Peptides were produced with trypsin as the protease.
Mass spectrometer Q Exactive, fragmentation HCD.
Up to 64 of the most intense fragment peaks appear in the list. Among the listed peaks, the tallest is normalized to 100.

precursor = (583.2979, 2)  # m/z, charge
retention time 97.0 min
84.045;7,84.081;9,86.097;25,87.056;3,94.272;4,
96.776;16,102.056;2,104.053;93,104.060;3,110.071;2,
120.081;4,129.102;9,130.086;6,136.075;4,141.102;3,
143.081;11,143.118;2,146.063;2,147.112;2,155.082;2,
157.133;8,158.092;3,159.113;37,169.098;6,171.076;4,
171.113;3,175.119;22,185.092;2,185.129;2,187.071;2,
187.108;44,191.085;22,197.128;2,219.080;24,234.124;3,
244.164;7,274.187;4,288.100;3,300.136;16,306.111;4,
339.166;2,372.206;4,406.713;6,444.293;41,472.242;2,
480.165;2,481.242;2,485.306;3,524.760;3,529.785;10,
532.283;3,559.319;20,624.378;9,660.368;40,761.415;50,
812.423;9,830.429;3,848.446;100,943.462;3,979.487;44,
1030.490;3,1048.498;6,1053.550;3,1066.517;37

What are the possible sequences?
VSMSTTDGLVR [confident]

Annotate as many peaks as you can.
175.119  y1
274.187  y2
444.293  y4
559.319  y5
660.368  y6
761.415  y7
848.446  y8
979.487  y9
1066.517  y10
187.108  b2
158.092  y1-NH3
372.206  y7-H2O²⁺
830.429  y8-H2O
481.242  y9-H2O²⁺
524.760  y10-H2O²⁺
169.098  b2-H2O
300.136  b3-H2O
159.113  a2
143.118  int(GL-CO)
171.113  int(GL)
191.085  int(SM-CO)
219.080  int(SM)
288.100  int(SMS-H2O)
306.111  int(SMS)
86.097  imm. L/I
104.053  imm. M

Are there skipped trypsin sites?
None present.